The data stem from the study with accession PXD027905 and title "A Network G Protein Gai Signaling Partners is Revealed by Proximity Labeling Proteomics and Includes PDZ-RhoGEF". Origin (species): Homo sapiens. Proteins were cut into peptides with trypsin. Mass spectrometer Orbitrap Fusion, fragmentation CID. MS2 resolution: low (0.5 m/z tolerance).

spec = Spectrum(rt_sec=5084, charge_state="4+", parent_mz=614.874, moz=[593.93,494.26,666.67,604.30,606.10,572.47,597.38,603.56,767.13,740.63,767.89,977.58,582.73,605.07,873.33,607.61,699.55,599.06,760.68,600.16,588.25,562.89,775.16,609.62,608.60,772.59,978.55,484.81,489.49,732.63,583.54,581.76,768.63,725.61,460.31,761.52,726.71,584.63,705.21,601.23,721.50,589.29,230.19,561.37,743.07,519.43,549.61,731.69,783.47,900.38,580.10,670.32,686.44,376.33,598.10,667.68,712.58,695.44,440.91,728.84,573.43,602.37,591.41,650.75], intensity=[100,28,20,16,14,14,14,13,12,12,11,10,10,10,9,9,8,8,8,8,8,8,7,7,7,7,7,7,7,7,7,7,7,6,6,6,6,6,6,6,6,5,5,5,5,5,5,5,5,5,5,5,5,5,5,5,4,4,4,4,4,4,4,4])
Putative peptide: [TMT6plex]-RTPQPVTIK[TMT6plex]PPPPEVVSR (almost certain)
Chemical formula: C106[13C]8H192N28[15N]2O29; Calculated mass: 2455.4681 Da; Bonds covered: 7 of 17; Protein's organism: Homo sapiens; Order taken from the database: R1-Q4, P5-V6, T7-K9, P13-E14, V16-R18
Peaks accounted for:
  460.31 y4
  686.44 y6
  783.47 y7
  977.58 y9
  489.49 y9(2+)
  775.16 y12(2+)
  873.33 y14(2+)
  582.73 y14(3+)
  712.58 b4
  740.63 b9(2+)
  494.26 b9(3+)
  666.67 b14(3+)
  699.55 b15(3+)
  695.44 b4-NH3
  978.55 y9 13C